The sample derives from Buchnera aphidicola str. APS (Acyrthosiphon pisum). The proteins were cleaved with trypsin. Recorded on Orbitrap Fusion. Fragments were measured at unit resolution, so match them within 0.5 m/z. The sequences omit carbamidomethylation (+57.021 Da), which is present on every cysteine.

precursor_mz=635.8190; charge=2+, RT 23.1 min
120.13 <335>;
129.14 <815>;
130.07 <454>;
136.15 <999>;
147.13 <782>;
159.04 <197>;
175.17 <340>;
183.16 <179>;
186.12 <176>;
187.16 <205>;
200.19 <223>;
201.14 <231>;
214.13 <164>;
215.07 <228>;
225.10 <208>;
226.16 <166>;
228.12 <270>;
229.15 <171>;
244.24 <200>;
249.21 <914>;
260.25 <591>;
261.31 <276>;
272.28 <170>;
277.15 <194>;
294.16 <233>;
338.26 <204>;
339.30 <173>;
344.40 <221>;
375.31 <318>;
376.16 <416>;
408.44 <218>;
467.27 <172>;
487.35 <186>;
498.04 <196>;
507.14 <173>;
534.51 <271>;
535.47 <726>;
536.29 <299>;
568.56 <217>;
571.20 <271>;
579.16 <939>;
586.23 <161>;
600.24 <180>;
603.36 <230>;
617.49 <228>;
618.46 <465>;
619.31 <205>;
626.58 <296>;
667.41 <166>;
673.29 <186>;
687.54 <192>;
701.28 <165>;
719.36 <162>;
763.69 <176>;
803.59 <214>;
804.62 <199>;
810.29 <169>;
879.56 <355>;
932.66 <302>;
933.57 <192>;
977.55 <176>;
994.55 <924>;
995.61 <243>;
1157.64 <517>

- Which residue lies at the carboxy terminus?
  K = lysine.

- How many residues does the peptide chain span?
  Residues: 10.

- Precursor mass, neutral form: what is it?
  M = (m/z − 1.00728) × 2 = 1269.623 Da.

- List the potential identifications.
  IYDDNDKLFK, confident

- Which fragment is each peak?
  136.15 [immonium Y] | 994.55 [y8] | 249.21 [a2] | 129.14 [y1-H2O] | 147.13 [y1] | 535.47 [y4] | 1157.64 [y9] | 879.56 [y7] | 120.13 [immonium F] | 536.29 [y4 M+1] | 995.61 [y8 M+1] | 294.16 [y2] | 603.36 [b5-H2O] | 498.04 [y8^2] | 277.15 [b2] | 977.55 [b8] | 507.14 [b4] | 719.36 [b6-NH3]

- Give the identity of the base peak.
  The ion immonium Y gives the peak at m/z 136.15; it corresponds to the immonium ion of tyrosine.

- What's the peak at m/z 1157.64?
  mz=1157.64; ion=y9; description=the last 9 residues (YDDNDKLFK), charge 1+

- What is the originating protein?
  Sulfite reductase [NADPH] hemoprotein beta-component (cysI, P57502), residues 366 to 375.